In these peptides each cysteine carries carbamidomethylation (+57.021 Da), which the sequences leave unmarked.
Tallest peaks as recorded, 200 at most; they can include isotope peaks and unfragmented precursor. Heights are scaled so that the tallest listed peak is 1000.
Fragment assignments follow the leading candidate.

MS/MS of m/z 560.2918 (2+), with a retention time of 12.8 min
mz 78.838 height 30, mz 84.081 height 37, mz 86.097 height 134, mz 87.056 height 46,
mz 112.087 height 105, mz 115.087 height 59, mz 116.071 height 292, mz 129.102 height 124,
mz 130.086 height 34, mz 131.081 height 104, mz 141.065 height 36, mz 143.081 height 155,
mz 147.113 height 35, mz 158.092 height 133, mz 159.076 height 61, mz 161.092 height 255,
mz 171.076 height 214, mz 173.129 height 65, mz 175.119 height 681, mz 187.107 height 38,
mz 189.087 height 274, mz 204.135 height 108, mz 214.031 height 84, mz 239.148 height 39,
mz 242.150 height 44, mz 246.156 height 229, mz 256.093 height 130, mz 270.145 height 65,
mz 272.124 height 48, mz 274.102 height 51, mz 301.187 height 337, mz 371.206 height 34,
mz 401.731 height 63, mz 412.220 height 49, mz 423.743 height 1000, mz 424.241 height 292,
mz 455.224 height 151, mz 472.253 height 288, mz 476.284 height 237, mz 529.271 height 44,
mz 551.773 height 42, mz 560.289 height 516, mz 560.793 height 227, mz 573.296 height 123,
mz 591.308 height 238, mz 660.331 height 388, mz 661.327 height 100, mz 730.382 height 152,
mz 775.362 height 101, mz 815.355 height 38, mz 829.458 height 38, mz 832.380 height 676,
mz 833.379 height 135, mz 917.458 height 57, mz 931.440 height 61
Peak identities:
- 175.119: y1 +R
- 476.284: y4 +TSL
- 591.308: y5 +D
- 423.743: y7²⁺ +VR
- 159.076: b2 +AS
- 274.102: b3 +D
- 529.271: b5 +VR
- 832.380: b8 +DTS
- 158.092: y1-NH3
- 573.296: y5-H2O
- 730.382: y6-NH3
- 829.458: y7-NH3
- 472.253: y8-H2O²⁺
- 141.065: b2-H2O
- 256.093: b3-H2O
- 815.355: b8-NH3
- 131.081: a2
- 551.773: precursor-NH3²⁺
- 560.289: precursor²⁺
- 161.092: int. TS-CO
- 171.076: int. TS-H2O
- 189.087: int. TS
- 371.206: int. DVR
- 86.097: immonium L/I
- 112.087: immonium R-NH3
- 424.241: y7²⁺ iso1
- 560.793: precursor²⁺ iso1
- 833.379: b8 iso1
Shortlist:
* ASDVRDTSLR | very strong, 99%
Elemental formula: C44H78N16O18
Matched intensity: 69%
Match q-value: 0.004
Measured neutral mass: 1118.569 Da

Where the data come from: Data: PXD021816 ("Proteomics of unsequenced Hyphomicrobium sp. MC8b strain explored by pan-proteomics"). Source species: Hyphomicrobium sp. MC8b. Experimental condition: strain: MC8b; material: cells; medium: mineral minimal medium; time: exponential phase; genome: PRJEB40967. The protease here was trypsin. Acquisition was done on Q Exactive HF.